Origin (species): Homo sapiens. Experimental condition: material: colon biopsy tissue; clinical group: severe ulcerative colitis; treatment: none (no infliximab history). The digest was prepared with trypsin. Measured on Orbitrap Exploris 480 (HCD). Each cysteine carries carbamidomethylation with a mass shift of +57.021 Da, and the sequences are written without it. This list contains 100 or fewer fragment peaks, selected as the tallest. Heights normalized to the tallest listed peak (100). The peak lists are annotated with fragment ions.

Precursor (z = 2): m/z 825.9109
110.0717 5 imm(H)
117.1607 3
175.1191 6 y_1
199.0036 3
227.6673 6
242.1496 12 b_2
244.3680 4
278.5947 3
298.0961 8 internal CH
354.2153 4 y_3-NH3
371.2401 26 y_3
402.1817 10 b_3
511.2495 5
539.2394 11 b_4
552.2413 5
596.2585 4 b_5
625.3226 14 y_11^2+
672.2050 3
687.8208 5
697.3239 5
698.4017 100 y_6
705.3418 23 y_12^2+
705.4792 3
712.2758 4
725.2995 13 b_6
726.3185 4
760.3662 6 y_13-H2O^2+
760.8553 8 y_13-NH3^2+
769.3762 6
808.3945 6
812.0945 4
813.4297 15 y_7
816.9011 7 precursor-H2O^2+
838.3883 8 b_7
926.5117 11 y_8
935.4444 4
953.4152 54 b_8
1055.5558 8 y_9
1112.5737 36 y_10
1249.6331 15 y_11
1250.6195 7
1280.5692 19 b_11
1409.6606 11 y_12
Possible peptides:
  LQCHGELDPMVPVR: confident
PTMs: only the fixed ones
Formula: C70H115N21O21S2
Calculated mass: 1649.8018 Da
Precursor error: +3.3 ppm
Backbone bonds with an ion: 9 of 13
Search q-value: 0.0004
Species: Homo sapiens
Measured neutral mass: 1649.807 Da
Specificity: one end was not made by the enzyme
Residues whose order the peaks leave open: L1-Q2, P9-V11, P12-V13